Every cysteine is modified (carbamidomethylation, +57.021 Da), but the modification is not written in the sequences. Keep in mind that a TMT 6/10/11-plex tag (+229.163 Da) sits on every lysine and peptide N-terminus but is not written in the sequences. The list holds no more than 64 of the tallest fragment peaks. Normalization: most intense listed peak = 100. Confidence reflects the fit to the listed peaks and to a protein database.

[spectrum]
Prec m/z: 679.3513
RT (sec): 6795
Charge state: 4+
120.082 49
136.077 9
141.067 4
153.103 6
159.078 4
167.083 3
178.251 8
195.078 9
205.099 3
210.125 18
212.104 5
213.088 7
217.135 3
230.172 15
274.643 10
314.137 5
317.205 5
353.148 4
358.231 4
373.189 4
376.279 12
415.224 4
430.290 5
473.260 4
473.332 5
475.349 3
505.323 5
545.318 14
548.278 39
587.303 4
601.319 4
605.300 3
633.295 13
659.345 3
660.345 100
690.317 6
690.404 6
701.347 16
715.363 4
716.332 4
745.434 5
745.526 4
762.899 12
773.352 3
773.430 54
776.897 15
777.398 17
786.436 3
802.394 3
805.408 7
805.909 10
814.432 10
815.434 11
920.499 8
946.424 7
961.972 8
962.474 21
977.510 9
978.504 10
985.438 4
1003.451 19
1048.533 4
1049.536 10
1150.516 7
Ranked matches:
- QENNSSNPFQFLFNQGQEK (confidence 90%)
Mods: only the fixed ones; Theoretical neutral mass: 2713.3502 Da; Precursor mass error: +9.5 ppm; Matched intensity: 15%; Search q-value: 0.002; Protein match: ATP-dependent protease ATPase subunit HslU (hslU, B8FRG8); Protein's organism: Desulfitobacterium hafniense
Fragment annotation: imm. F = 120.082, tag ion = 230.172, b1 = 358.231, y1 = 376.279, y2 = 505.323, b3 = 601.319, y4 = 690.404, b4 = 715.363, b5 = 802.394, y16-H2O 2+ = 1048.533

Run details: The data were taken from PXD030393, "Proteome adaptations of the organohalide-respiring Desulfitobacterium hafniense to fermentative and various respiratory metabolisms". Species: Desulfitobacterium hafniense DCB-2. Enzymatic digestion was performed using trypsin. Instrument and fragmentation method: Orbitrap Fusion Lumos, HCD.